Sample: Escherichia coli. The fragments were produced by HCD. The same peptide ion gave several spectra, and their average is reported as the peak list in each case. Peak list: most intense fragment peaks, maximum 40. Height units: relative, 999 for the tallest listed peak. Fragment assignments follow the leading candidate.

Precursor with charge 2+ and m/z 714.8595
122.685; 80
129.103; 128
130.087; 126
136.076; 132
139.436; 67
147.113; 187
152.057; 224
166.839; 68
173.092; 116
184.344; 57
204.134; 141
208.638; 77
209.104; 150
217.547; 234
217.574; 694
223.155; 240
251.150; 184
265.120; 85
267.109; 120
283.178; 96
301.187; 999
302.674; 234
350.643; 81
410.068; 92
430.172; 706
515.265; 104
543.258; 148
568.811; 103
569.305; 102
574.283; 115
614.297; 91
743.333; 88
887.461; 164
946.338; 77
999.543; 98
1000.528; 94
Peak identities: 129.103 y1-H2O, 130.087 y1-NH3, 136.076 immonium Y, 147.113 y1, 204.134 y2, 223.155 HI-CO internal, 251.150 HI internal, 265.120 a2, 267.109 EH internal, 283.178 y3-H2O, 301.187 y3, 430.172 b3, 515.265 a4, 543.258 b4, 568.811 y11++, 569.305 y11++ isotope, 614.297 b5, 743.333 b6, 999.543 y10
Putative peptide: YEHIAELNGTPGK
ID confidence: 99%
Competing matches: none close
Elemental formula: C63H97N17O21
Calculated monoisotopic mass: 1427.7045 Da
Backbone bonds with an ion: 8 of 12
Protein: Enolase (eno, P0A6P9)
Location: 131-143
Species: Escherichia coli
Order not fixed by the main ion series: Y1-E2, L7-T10